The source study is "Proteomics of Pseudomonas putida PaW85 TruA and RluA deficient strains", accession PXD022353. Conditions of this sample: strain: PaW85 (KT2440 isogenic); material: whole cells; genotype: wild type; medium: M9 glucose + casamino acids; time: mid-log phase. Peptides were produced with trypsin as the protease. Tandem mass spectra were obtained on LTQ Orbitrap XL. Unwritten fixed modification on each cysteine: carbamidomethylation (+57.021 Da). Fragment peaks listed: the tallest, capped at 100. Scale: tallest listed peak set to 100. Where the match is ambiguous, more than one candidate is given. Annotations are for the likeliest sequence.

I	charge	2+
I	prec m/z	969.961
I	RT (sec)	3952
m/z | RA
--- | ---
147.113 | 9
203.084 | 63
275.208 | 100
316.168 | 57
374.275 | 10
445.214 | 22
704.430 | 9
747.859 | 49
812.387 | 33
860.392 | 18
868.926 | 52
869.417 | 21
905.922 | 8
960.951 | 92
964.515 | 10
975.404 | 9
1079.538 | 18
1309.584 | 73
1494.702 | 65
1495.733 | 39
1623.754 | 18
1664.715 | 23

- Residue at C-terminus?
  Residue: lysine (K).

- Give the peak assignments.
  147.113 y1 +K, 275.208 y2 +K, 374.275 y3 +V, 704.430 y7, 964.515 y9 +EM, 1079.538 y10 +N(deam), 1309.584 y12 +DD, 1494.702 y14 +GK, 747.859 y14^2, 1623.754 y15 +E, 812.387 y15^2, 868.926 y16^2 +L, 203.084 b2 +MA, 316.168 b3 +L, 445.214 b4 +E, 860.392 b8, 975.404 b9 +N(deam), 1664.715 b16, 960.951 precursor-18^2

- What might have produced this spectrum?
  1) MALEGKDDN(deam)EMGTTAVKK 99%

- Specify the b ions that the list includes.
  b2, b3, b4, b8, b9 and b16.

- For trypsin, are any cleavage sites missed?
  It contains 2, located after K6 and K17.

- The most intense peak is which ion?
  The peak at m/z 275.208 is the ion y2, which here means the last 2 residues (KK), charge 1+.

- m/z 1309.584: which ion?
  The m/z 1309.584 peak is y12, meaning the last 12 residues (DDNEMGTTAVKK), charge 1+.